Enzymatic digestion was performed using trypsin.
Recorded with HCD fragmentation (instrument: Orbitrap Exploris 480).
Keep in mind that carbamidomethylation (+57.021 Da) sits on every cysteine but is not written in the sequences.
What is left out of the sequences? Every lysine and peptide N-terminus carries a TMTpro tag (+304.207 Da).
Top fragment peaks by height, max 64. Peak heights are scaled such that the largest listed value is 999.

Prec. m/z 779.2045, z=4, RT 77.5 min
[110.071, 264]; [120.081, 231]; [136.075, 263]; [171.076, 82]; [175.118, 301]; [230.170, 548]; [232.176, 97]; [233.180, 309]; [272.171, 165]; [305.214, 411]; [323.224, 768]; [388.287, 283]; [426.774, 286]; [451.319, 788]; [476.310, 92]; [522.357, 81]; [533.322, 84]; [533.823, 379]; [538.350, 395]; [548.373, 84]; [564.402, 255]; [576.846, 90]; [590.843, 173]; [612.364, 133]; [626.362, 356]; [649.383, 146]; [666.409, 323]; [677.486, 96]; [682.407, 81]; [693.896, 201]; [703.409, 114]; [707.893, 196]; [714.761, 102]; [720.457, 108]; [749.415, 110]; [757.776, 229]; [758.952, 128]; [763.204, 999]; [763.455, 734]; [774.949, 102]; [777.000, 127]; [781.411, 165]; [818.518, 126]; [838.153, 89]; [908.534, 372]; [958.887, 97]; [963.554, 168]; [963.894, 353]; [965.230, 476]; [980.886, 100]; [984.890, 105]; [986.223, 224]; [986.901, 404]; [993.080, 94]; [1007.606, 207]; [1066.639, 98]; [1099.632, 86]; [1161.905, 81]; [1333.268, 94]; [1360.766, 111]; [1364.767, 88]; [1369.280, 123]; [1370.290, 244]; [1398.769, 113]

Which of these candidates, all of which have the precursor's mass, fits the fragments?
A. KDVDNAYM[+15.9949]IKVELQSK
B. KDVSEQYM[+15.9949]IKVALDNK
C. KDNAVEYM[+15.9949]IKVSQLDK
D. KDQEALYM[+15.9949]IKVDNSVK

Answer: A
Number of matched b and y ions: 15 for A, 3 for B, 2 for C and 3 for D.

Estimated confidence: confident
Peak annotations: Imm-Y 136.075 | whole tag 305.214 | b2++ 426.774 | y1 451.319 | b3++ 476.310 | b4++ 533.823 | y2 538.350 | b5++ 590.843 | b6++ 626.362 | y3-NH3 649.383 | y3 666.409 | b7++ 707.893 | y7++ 720.457 | prec-CH4SO++++ 763.204 | prec-CH4SO++++ M+1 763.455 | prec-NH3++++ 774.949 | y8++ 777.000 | b8++ 781.411 | y5 908.534 | y6 1007.606 | b4 1066.639